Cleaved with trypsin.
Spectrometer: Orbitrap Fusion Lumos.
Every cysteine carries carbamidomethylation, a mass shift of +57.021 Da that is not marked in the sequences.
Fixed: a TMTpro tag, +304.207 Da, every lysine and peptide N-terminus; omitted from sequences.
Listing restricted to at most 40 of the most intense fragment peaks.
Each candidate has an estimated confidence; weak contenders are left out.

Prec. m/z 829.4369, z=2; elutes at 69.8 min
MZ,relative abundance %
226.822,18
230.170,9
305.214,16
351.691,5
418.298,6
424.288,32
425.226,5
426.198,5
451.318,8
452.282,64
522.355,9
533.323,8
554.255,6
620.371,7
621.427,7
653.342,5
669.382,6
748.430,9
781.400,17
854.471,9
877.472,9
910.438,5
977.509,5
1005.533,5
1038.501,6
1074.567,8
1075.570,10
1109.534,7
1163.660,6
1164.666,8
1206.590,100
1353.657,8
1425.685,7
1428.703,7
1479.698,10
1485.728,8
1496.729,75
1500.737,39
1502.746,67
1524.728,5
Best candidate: FPAQEQMTFVR
Probability: 99%
PTMs: only the fixed ones; Theoretical neutral mass: 1656.8619 Da; Precursor error: -1.6 ppm; Bonds covered: 6 of 10; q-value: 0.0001
Annotated peaks: 653.342: y5, 781.400: y6 +Q, 910.438: y7 +E, 1038.501: y8 +Q, 1109.534: y9 +A, 1206.590: y10 +P, 452.282: b1 +F, 620.371: b3 +PA, 748.430: b4 +Q, 877.472: b5 +E, 1005.533: b6 +Q, 424.288: a1, 426.198: internal PAQE, 554.255: internal PAQEQ, 305.214: whole tag